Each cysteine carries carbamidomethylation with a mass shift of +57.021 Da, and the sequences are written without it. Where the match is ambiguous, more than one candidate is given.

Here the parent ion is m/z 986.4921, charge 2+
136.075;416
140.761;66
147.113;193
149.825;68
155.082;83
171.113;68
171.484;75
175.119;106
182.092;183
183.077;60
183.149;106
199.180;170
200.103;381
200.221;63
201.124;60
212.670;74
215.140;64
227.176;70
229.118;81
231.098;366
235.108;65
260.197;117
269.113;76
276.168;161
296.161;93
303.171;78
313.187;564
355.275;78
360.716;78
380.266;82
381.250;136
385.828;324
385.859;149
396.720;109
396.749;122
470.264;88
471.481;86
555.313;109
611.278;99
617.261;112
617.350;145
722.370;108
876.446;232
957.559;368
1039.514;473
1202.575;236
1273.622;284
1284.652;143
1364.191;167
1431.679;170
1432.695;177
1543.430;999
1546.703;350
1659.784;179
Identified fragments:
313.187 b3
1039.514 y8
136.075 Y immonium
200.103 b2
1546.703 y13
1273.622 y10
1202.575 y9
876.446 y7
147.113 y1
182.092 b2-H2O
1659.784 y14
1431.679 y12
199.180 LI-CO internal
617.350 y5
260.197 y2
296.161 b3-NH3
229.118 ID internal
227.176 LI internal
235.108 AY internal
183.077 b2-NH3
201.124 ID-CO internal
Suggested sequence: QALIDSAAYYMQIEDLK (confidence 0.99)
Mods: none | Formula: C88H138N20O29S | Mass error: +1.9 ppm | Intensity explained: 48% | Bonds covered: 11 of 16 | Protein match: glutamate formimidoyltransferase (ftcD, A0A0B7GVZ6) | Residues: 269-285 | Stretches of unproven order: Q1-A2, S6-A7, M11-Q12, I13-D15

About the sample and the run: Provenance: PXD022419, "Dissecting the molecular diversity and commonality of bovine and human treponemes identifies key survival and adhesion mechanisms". Digested with trypsin. The instrument used was Q Exactive.